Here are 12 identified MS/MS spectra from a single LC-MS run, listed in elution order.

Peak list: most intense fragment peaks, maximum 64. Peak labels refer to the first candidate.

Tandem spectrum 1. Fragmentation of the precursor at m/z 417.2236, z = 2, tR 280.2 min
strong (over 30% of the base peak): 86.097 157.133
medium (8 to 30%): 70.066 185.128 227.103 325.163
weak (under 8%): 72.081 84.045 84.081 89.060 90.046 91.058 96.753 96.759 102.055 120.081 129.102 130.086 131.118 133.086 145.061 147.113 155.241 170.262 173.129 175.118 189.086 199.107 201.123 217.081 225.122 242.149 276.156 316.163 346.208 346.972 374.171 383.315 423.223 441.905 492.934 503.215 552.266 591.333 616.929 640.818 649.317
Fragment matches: 70.07 (imm. P) | 84.05 (imm. E-H2O) | 84.08 (imm. K-NH3) | 86.10 (imm. L/I) | 102.06 (imm. E) | 120.08 (imm. F) | 129.10 (y1-H2O) | 130.09 (y1-NH3) | 147.11 (y1) | 157.13 (a2) | 185.13 (b2) | 199.11 (int PE-CO) | 227.10 (int PE) | 276.16 (y2) | 325.16 (y5++) | 374.17 (int PEF) | 423.22 (y3) | 503.22 (int PEFE) | 552.27 (y4) | 649.32 (y5)
Leading candidate: LAPEFEK (prob. 98%)
Modified residues: none | Matched intensity: 82% | Protein match: Thioredoxin domain-containing protein (TRIADDRAFT_49888, B3RP43)

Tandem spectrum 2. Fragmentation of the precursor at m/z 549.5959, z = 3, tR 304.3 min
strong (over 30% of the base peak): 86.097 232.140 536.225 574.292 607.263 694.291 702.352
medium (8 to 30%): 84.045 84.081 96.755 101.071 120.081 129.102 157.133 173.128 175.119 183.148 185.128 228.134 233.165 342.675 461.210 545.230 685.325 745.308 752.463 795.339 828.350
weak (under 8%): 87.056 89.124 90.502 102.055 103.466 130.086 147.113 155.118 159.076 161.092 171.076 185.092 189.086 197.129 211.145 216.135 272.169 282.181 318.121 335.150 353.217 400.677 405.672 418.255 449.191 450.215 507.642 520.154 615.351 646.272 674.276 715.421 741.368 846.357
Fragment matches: 84.05 (imm. E-H2O) | 86.10 (imm. L/I) | 87.06 (imm. N) | 101.07 (imm. Q) | 102.06 (imm. E) | 175.12 (y1) | 189.09 (a2) | 228.13 (int VQ) | 232.14 (y2) | 342.68 (y6-H2O++) | 461.21 (y4) | 545.23 (b5) | 574.29 (y5) | 674.28 (b6) | 685.33 (y6-NH3) | 702.35 (y6) | 745.31 (b7) | 828.35 (b8-H2O) | 846.36 (b8)
Leading candidate: SERGDEATVQLNDGR (prob. 99%)
Modified residues: none | Matched intensity: 49% | Protein match: Myosin motor domain-containing protein (TRIADDRAFT_51158, B3SCL6)
Probable second peptide in the scan: LASKPIAATTSASNC[Carbamidomethyl]R, 3+, precursor 549.95. Ions: 185.13 (b2) | 335.15 (y2) | 449.19 (y3) | 536.23 (y4) | 607.26 (y5) | 694.29 (y6) | 752.46 (b8) | 795.34 (y7)

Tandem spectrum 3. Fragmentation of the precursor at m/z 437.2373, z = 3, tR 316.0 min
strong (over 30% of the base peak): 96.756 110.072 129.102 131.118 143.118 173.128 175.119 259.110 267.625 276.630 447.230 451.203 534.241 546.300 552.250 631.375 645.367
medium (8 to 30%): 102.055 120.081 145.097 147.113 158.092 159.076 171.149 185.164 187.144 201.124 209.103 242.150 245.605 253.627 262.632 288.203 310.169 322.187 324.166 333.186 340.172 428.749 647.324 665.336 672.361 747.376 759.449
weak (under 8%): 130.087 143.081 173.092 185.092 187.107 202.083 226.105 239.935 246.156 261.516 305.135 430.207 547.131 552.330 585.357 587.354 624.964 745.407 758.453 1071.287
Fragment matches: 110.07 (imm. H) | 158.09 (y1-NH3) | 159.08 (int SA) | 175.12 (y1) | 202.08 (int NS) | 209.10 (b2) | 226.11 (b4++) | 246.16 (y2) | 267.63 (b5-H2O++) | 276.63 (b5++) | 305.14 (b3-H2O) | 324.17 (b6-H2O++) | 333.19 (y3) | 430.21 (y4-NH3) | 447.23 (y4) | 451.20 (b4) | 534.24 (b5-H2O) | 546.30 (y5) | 552.25 (b5) | 645.37 (y6) | 647.32 (b6-H2O) | 665.34 (b6) | 747.38 (b7-NH3) | 758.45 (y7)
Leading candidate: HANQTLVVNSAR (prob. 99%)
Modified residues: none | Matched intensity: 54% | Protein match: Fimbrin (TRIADDRAFT_59479, B3S5U5)

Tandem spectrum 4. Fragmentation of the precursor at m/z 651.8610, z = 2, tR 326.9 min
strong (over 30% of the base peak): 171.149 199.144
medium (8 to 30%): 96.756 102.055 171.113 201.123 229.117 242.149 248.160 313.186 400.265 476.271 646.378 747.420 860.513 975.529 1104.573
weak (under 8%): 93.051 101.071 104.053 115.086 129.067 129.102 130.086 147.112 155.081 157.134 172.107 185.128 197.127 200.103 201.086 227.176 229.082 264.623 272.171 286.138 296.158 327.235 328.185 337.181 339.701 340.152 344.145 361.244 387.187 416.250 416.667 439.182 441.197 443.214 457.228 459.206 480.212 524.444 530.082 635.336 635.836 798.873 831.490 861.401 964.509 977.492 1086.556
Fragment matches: 102.06 (imm. E) | 129.10 (y1-H2O) | 130.09 (y1-NH3) | 147.11 (y1) | 171.11 (int GI) | 171.15 (a2) | 199.14 (b2) | 201.12 (int VE-CO) | 229.12 (int VE) | 248.16 (y2) | 286.14 (int GID) | 328.19 (b3) | 344.15 (int VED) | 361.24 (y3) | 387.19 (int DLTG) | 443.21 (b4) | 457.23 (int VEDL) | 459.21 (int EDLT) | 476.27 (y4) | 646.38 (y6) | 747.42 (y7) | 860.51 (y8) | 975.53 (y9) | 1086.56 (y10-H2O) | 1104.57 (y10)
Leading candidate: VVEDLTGIDITK (prob. 99%)
Modified residues: none | Matched intensity: 70% | Protein match: Band 7 domain-containing protein (TRIADDRAFT_21614, B3RP39)

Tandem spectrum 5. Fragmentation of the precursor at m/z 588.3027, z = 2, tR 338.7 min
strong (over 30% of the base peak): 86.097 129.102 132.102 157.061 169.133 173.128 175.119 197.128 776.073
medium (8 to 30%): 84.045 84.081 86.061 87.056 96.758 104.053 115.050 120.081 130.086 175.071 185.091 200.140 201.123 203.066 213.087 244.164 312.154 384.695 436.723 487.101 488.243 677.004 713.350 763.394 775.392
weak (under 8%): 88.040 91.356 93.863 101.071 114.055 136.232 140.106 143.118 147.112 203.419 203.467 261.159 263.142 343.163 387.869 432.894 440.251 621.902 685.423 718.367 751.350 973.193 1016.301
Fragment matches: 84.08 (imm. K-NH3) | 86.10 (imm. L/I) | 88.04 (imm. D) | 104.05 (imm. M) | 132.10 (y1) | 173.13 (a2) | 201.12 (b2) | 263.14 (y2) | 312.15 (int PDV) | 440.25 (int PDVK) | 488.24 (y9++) | 763.39 (y7)
Leading candidate: SLPDVKSADML (prob. 90%)
Modified residues: none | Matched intensity: 35% | Protein match: D-3-phosphoglycerate dehydrogenase (TRIADDRAFT_37449, B3RTC6)

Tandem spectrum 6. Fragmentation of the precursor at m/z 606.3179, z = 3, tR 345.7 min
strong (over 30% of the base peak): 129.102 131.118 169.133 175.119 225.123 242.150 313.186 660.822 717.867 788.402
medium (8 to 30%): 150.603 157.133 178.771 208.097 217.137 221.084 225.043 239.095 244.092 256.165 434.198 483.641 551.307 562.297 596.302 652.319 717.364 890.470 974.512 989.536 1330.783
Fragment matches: 175.12 (y1) | 225.12 (b2-NH3) | 242.15 (b2) | 256.17 (int AAL) | 313.19 (b3) | 434.20 (y4) | 562.30 (y5) | 596.30 (y11++) | 660.82 (y12++) | 717.36 (y13++) | 717.87 (y13++ isotope) | 788.40 (y15++) | 890.47 (y8) | 989.54 (y9)
Leading candidate: LQAALESDVNTLKSGDR (prob. 99%)
Modified residues: none | Matched intensity: 62% | Protein match: Aminopeptidase (TRIADDRAFT_36517, B3S7T8)

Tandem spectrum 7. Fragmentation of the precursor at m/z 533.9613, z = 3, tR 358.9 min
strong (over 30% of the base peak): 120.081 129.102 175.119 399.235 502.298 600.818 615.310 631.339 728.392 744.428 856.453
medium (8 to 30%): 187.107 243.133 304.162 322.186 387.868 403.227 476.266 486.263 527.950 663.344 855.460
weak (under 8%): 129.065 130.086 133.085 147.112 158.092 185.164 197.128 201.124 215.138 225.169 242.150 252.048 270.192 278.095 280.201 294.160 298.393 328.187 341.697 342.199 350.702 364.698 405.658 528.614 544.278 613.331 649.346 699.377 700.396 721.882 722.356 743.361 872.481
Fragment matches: 158.09 (y1-NH3) | 175.12 (y1) | 215.14 (int EI-CO) | 242.15 (int IQ) | 243.13 (int EI) | 270.19 (b2) | 304.16 (y2) | 328.19 (int EVV) | 342.20 (int IEV) | 364.70 (b6++) | 403.23 (y3) | 476.27 (b8-H2O++) | 486.26 (b4) | 502.30 (y4) | 527.95 (p-H2O+++) | 613.33 (y5-H2O) | 615.31 (b5) | 631.34 (y5) | 700.40 (a6) | 728.39 (b6) | 744.43 (y6) | 855.46 (y7-NH3) | 856.45 (b7) | 872.48 (y7)
Leading candidate: IRSEEIQIEVVER (prob. 99%)
Modified residues: none | Matched intensity: 64%

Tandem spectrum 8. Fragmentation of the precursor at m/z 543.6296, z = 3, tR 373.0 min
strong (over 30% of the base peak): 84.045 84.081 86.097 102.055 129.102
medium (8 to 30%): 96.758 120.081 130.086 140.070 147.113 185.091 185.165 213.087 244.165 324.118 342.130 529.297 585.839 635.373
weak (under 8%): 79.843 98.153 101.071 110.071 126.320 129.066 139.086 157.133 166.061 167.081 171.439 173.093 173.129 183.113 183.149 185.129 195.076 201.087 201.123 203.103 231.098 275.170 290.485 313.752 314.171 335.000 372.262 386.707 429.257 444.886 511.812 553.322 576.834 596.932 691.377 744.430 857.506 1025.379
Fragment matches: 84.05 (imm. E-H2O) | 84.08 (imm. K-NH3) | 86.10 (imm. L/I) | 102.06 (a1) | 129.10 (y1-H2O) | 130.09 (y1-NH3) | 147.11 (y1) | 157.13 (int LA-CO) | 173.09 (int AE-CO) | 185.13 (int LA) | 201.09 (int AE) | 203.10 (a2) | 213.09 (b2-H2O) | 231.10 (b2) | 244.17 (y2) | 314.17 (int LAE) | 342.13 (b3-H2O) | 372.26 (y3) | 429.26 (y7++) | 529.30 (y9++) | 576.83 (y10-H2O++) | 585.84 (y10++) | 635.37 (y11++) | 691.38 (y12-NH3++) | 744.43 (y6) | 857.51 (y7)
Leading candidate: ETEVLAELEKDKPK (prob. 99%)
Modified residues: none | Matched intensity: 72% | Protein match: Regucalcin (TRIADDRAFT_54463, B3RS39)

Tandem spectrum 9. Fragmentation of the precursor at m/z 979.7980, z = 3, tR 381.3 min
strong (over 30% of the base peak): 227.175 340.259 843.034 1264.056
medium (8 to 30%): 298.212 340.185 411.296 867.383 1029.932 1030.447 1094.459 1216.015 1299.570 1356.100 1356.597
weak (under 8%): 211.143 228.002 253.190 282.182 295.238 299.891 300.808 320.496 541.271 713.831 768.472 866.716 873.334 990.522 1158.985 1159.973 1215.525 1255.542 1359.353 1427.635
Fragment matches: 211.14 (int PL) | 227.18 (b2) | 282.18 (int IAP) | 298.21 (int LIA) | 340.19 (int PLE) | 340.26 (b3) | 411.30 (b4) | 541.27 (y12++) | 713.83 (y15++) | 866.72 (y25+++) | 1029.93 (y20++) | 1094.46 (y21++) | 1158.99 (y22++) | 1215.53 (y23++) | 1255.54 (y24-NH3++) | 1264.06 (y24++) | 1299.57 (y25++) | 1356.10 (y26++) | 1356.60 (y26++ isotope)
Leading candidate: ILIAPLEEC[Carbamidomethyl]EDLDETDRGAGGFGSTGSK (prob. 90%)
Modified residues: carbamidomethylation on C9 | Matched intensity: 75% | Protein match: Deoxyuridine 5'-triphosphate nucleotidohydrolase (TRIADDRAFT_24211, B3RU43)

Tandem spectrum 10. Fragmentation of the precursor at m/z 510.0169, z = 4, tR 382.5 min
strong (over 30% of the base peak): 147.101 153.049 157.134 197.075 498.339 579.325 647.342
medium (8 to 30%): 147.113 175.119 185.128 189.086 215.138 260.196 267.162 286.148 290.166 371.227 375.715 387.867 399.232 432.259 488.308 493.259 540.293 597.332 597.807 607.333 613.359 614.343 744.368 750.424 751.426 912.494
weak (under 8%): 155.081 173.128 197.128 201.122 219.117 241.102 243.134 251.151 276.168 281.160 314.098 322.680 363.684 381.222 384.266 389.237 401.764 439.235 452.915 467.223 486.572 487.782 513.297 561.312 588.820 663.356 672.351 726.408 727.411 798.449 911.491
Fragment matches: 175.12 (y1) | 286.15 (b2) | 290.17 (b5-H2O++) | 363.68 (b6-H2O++) | 375.72 (y6++) | 381.22 (b3-H2O) | 399.23 (b3) | 432.26 (y7++) | 467.22 (int SELH) | 498.34 (y4) | 540.29 (y9++) | 579.33 (b5-H2O) | 597.33 (b5) | 597.81 (y10++) | 613.36 (y5) | 647.34 (y11++) | 744.37 (b6) | 750.42 (y6)
Leading candidate: ERLPTM[Oxidation]VDSELHDPLLR (prob. 99%)
Modified residues: oxidation on M6 | Matched intensity: 37% | Protein match: Uncharacterized protein (TRIADDRAFT_23113, B3RSZ3)

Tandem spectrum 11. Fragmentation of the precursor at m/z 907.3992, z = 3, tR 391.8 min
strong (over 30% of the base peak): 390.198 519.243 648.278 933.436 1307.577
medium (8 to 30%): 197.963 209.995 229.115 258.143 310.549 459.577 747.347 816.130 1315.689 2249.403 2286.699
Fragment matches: 258.14 (y2-H2O) | 390.20 (y3) | 519.24 (y4) | 648.28 (y5) | 747.35 (y6) | 933.44 (y7) | 1307.58 (y11)
Leading candidate: FC[Carbamidomethyl]SWGAEEYGLIGSTEWVEENEK (prob. 90%)
Modified residues: carbamidomethylation on C2 | Matched intensity: 65% | Protein match: glutamate carboxypeptidase II (TRIADDRAFT_64334, B3SAI0)

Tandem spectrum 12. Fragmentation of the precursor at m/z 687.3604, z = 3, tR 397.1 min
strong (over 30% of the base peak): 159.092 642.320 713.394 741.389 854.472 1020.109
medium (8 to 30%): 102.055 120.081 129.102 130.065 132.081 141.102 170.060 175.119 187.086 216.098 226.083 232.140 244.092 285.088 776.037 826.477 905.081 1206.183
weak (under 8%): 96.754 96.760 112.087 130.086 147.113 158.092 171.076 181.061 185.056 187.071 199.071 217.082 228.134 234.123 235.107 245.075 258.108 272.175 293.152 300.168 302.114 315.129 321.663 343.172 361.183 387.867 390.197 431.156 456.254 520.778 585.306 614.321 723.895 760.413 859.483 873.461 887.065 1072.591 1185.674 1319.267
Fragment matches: 102.06 (imm. E) | 120.08 (imm. F) | 129.10 (y1-H2O) | 130.07 (y2-NH3++) | 130.09 (y1-NH3) | 147.11 (y1) | 187.09 (y3-NH3++) | 216.10 (a2) | 226.08 (b2-H2O) | 244.09 (b2) | 315.13 (b3) | 390.20 (y3) | 614.32 (y5-H2O) | 723.90 (y12++) | 760.41 (y6) | 859.48 (y7) | 873.46 (y15++) | 1072.59 (y9) | 1185.67 (y10)
Leading candidate: NEADALNFLNVVKEINEK (prob. 90%)
Modified residues: none | Matched intensity: 19% | Protein match: E1 ubiquitin-activating enzyme (TRIADDRAFT_25768, B3RWM5)

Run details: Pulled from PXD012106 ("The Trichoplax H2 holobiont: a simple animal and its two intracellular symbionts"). This sample is of Trichoplax sp. H2 origin. Conditions of this sample: material: whole animals. Peptides were produced with trypsin as the protease. Instrument: Q Exactive, HCD.